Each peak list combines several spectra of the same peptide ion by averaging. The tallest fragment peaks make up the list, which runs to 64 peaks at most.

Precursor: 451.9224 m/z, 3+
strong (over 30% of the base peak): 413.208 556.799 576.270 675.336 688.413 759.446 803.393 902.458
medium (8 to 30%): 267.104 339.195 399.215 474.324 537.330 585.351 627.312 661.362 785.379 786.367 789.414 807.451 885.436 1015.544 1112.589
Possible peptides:
1. IGAPIVQVYHEK | very high, 99%
Modified residues: none; Matched intensity: 74%
Assignments:
267.104,int HE
339.195,b4
413.208,y3
537.330,int PIVQV
556.799,y9^2
576.270,y4
675.336,y5
785.379,y6-H2O
786.367,y6-NH3
803.393,y6
885.436,y7-NH3
902.458,y7
1015.544,y8
1112.589,y9

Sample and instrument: This one is from Zea mays. Method used for fragmentation: CID.